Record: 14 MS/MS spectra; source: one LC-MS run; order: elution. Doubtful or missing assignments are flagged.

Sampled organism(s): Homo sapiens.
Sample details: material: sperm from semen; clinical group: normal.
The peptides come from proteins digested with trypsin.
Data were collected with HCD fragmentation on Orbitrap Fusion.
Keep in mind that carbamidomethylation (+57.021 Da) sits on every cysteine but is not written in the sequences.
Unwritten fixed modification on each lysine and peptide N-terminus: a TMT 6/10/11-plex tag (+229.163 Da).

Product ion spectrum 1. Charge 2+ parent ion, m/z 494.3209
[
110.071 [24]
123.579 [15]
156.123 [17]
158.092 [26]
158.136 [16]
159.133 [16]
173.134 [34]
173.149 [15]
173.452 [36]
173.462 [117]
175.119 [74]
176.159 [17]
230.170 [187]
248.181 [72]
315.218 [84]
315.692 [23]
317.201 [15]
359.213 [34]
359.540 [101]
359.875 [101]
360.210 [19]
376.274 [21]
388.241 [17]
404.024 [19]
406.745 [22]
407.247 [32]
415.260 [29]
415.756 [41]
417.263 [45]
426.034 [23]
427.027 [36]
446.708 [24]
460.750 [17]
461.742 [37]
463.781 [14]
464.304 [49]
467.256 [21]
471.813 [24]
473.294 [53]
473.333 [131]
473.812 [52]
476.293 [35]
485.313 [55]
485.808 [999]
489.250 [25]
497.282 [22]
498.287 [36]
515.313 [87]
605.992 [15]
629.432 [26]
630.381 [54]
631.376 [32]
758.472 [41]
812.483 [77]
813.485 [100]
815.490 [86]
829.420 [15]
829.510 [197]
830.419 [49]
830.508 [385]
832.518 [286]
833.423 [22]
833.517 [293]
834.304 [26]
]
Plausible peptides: no confident match

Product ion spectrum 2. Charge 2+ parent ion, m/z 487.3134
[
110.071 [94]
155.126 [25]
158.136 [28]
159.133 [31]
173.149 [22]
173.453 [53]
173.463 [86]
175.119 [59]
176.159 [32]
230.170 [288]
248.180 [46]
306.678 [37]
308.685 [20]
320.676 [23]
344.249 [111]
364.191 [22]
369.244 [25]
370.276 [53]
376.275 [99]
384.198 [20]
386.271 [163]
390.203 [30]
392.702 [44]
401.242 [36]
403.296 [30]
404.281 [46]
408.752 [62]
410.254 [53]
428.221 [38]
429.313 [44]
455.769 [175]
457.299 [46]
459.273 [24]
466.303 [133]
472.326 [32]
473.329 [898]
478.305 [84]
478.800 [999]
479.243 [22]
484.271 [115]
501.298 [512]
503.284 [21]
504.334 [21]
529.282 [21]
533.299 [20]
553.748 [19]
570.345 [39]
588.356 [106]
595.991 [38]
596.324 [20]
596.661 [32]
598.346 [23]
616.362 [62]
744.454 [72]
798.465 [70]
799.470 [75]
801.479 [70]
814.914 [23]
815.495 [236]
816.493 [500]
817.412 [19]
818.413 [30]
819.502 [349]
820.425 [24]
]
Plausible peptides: unidentified

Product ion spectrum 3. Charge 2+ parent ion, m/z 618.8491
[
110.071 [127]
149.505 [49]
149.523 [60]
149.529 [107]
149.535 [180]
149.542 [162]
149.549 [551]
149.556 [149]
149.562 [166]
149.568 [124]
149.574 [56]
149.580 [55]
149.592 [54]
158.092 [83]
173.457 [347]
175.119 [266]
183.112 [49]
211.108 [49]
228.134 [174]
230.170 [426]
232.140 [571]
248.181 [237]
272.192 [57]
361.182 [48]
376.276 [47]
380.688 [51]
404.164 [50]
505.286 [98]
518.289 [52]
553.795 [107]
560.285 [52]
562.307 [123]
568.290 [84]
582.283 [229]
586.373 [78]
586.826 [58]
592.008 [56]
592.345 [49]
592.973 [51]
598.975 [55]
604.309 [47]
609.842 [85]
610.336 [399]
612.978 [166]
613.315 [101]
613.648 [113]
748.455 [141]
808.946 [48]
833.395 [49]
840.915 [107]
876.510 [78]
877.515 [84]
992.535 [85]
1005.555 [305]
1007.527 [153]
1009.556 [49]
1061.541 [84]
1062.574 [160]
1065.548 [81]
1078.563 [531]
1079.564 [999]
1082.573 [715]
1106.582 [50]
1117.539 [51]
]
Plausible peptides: unassigned

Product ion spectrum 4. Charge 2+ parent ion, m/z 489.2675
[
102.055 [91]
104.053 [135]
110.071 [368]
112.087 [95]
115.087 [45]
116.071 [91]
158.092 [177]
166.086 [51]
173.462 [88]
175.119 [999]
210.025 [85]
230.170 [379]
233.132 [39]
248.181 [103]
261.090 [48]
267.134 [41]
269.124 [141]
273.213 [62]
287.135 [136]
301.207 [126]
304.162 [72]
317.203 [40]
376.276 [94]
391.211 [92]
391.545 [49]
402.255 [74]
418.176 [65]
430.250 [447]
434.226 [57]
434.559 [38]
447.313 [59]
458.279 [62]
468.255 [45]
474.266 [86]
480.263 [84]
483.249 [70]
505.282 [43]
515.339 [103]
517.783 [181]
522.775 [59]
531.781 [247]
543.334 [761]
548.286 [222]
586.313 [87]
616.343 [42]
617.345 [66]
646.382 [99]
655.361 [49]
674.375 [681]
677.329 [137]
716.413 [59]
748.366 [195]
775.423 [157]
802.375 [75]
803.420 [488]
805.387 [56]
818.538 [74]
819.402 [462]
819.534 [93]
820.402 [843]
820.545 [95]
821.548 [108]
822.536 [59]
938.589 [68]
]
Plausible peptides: no peptide assigned

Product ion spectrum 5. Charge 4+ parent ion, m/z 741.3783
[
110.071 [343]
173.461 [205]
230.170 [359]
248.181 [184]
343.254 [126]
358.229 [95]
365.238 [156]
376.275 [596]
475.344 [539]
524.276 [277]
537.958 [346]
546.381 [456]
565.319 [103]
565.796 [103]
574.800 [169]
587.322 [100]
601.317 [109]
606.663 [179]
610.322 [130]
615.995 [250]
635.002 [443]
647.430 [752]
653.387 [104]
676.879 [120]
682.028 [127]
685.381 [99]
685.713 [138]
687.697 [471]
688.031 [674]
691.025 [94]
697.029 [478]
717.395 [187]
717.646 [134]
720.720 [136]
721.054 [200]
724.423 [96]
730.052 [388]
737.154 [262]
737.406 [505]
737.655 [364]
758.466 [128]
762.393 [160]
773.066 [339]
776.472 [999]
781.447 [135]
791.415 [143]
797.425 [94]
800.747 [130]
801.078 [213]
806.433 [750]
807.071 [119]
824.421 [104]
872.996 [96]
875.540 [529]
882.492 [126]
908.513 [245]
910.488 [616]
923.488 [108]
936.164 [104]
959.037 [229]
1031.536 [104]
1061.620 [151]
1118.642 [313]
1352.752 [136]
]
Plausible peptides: no peptide assigned

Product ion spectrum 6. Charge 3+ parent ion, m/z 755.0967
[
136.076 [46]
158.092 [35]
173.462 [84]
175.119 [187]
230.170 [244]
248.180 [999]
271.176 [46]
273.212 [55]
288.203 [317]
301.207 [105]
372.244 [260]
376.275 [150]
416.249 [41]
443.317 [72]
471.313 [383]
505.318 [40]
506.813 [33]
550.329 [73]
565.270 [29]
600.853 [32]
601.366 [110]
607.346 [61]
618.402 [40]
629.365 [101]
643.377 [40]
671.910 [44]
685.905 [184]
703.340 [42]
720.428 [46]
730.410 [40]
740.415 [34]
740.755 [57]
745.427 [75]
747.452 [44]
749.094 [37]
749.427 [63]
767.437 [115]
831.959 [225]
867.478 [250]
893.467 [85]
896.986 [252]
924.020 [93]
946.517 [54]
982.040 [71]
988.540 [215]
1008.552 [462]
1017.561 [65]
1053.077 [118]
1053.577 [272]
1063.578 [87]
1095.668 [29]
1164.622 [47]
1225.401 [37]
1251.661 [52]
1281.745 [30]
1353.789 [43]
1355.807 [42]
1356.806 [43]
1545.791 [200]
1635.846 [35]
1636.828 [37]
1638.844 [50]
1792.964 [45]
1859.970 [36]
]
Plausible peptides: none found

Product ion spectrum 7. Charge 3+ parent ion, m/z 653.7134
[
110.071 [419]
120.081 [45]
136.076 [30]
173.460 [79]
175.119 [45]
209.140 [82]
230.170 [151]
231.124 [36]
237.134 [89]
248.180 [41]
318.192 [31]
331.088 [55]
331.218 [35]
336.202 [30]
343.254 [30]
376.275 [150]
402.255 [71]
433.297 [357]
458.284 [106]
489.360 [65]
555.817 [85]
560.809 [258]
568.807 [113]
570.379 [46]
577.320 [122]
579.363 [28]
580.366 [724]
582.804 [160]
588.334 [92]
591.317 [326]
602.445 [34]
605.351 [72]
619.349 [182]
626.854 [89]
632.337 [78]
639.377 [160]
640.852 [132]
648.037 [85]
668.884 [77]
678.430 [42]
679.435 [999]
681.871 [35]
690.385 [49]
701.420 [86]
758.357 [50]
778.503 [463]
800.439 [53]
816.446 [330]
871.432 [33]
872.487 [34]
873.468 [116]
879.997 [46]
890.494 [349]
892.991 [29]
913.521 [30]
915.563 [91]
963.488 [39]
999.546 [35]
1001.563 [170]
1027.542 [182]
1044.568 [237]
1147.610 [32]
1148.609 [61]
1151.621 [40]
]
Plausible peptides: no reliable match

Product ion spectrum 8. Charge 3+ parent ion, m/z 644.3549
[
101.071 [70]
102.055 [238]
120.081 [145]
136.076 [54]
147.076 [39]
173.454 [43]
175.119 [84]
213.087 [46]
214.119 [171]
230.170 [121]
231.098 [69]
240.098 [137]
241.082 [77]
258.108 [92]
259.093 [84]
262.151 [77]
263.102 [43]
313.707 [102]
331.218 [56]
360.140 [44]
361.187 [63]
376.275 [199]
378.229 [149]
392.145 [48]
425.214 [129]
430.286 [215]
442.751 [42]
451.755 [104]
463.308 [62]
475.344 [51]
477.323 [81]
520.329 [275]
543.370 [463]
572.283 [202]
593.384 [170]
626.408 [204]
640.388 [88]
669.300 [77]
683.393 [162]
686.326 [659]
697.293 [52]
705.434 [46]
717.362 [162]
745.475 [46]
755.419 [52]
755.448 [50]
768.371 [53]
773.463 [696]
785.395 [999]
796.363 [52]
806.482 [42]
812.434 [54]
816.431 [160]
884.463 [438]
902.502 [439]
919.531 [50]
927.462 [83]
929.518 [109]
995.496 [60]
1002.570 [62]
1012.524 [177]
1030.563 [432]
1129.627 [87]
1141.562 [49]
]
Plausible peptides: no peptide assigned

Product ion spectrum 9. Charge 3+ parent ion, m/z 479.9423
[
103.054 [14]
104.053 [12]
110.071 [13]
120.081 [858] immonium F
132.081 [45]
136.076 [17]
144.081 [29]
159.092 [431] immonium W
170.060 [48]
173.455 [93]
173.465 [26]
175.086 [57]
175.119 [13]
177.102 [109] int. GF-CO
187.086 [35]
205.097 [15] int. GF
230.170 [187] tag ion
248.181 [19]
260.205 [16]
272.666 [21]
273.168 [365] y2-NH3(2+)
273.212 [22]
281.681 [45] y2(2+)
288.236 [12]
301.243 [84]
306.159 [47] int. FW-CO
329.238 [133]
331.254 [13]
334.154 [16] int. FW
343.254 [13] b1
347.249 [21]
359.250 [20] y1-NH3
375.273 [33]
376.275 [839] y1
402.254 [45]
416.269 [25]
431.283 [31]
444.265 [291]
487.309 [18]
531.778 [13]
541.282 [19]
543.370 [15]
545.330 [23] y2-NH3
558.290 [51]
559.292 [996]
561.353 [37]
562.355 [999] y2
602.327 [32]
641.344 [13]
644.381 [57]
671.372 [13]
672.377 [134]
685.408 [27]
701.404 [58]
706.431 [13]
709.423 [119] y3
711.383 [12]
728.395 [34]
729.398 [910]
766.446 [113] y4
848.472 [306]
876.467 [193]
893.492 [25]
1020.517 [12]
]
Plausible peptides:
1. INTNGFWK [uncertain]

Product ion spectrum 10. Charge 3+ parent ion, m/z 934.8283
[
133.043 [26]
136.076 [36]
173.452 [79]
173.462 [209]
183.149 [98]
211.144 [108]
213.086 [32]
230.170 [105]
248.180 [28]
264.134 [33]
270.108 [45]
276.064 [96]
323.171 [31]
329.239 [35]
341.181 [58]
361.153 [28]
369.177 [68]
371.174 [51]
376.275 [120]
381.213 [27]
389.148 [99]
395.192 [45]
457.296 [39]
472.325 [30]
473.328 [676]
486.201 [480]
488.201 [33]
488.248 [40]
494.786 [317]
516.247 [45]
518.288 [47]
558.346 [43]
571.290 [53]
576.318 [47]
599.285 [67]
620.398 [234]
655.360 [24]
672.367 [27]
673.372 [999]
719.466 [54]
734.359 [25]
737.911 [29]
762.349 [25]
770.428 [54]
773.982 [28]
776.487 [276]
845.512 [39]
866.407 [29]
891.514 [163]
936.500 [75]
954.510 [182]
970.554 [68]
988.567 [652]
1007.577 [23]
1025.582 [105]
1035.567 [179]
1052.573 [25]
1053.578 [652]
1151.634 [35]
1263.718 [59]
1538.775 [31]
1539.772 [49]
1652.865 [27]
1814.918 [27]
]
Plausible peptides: no peptide assigned

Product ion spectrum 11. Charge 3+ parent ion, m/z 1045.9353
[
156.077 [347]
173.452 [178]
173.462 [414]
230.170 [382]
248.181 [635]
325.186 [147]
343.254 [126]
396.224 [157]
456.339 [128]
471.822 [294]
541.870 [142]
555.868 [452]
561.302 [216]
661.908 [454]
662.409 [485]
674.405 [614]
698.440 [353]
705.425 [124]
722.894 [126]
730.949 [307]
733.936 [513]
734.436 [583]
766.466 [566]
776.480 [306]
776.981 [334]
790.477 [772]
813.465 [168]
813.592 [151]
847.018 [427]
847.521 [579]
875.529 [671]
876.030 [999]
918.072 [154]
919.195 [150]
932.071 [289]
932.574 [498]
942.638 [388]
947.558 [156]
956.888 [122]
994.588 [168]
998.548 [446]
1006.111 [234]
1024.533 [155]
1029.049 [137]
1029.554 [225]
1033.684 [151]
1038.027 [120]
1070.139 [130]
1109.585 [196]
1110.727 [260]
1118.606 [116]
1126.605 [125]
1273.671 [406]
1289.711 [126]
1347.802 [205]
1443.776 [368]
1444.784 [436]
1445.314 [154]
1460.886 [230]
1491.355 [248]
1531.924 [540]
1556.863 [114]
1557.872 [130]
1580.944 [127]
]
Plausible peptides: no reliable match

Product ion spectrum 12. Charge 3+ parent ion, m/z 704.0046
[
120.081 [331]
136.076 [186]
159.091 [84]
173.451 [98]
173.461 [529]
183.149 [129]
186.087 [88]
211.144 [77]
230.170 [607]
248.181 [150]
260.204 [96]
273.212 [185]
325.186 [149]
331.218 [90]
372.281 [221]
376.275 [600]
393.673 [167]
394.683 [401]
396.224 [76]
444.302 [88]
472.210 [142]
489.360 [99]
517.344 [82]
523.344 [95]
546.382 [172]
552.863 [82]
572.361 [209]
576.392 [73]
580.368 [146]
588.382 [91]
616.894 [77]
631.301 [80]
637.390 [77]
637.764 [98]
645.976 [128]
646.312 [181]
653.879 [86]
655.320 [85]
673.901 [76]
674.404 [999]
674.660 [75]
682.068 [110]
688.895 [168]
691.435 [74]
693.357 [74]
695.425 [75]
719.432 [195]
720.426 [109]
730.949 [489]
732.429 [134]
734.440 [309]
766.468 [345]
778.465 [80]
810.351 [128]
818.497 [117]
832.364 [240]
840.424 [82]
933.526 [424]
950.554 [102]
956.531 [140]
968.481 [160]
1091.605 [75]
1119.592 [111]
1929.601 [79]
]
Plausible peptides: no reliable match

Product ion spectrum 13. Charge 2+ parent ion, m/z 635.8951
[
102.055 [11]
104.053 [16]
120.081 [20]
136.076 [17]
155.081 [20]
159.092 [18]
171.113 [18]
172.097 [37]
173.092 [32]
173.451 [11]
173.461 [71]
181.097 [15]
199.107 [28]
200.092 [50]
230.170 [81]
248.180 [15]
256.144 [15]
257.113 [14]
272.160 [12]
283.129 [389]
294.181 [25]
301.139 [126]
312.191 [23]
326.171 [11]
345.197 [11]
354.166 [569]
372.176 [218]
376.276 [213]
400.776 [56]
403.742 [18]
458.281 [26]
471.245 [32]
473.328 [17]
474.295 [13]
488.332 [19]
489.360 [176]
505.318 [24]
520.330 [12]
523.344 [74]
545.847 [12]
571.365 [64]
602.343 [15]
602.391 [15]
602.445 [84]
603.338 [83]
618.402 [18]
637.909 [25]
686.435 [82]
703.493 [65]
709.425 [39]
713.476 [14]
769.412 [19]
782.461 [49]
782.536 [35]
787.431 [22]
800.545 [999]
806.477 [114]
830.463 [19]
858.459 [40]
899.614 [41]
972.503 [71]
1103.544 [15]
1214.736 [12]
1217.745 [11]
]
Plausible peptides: no confident match

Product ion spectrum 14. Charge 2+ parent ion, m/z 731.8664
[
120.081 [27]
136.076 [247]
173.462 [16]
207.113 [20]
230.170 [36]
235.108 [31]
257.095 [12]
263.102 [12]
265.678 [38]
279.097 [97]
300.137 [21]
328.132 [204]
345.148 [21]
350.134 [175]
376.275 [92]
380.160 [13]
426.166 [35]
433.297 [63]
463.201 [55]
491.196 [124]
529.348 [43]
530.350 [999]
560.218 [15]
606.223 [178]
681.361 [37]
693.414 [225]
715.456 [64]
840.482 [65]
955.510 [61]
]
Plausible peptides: unidentified